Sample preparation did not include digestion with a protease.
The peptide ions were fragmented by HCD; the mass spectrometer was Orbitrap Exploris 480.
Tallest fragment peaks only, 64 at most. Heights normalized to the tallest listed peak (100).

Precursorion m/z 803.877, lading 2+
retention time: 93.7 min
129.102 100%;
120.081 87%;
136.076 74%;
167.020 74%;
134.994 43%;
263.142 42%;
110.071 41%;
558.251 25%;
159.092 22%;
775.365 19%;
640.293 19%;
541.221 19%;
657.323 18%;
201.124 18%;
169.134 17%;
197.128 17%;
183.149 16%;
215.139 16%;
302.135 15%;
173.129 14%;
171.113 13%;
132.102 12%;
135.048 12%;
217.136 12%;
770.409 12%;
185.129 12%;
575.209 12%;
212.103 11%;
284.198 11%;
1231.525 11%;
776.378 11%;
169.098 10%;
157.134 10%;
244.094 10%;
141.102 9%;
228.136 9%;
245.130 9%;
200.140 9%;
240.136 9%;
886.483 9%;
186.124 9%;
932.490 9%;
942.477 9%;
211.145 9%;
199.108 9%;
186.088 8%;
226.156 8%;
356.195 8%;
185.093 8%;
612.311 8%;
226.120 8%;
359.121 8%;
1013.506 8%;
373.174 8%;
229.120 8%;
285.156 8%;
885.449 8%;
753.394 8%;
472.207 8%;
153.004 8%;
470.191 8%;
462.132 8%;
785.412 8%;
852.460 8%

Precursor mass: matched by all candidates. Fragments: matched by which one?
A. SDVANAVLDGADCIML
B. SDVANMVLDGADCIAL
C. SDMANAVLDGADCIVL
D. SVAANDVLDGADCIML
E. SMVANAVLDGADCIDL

Which one? A, SDVANAVLDGADCIML.

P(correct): 99%
Fragment annotation: y1 132.102, y2 263.142, b3 302.135, b4 373.174, b6 558.251, b7 657.323, b8 770.409, b9 885.449, b11 1013.506, b13 1231.525, b5-NH3 470.191, b6-NH3 541.221, b7-NH3 640.293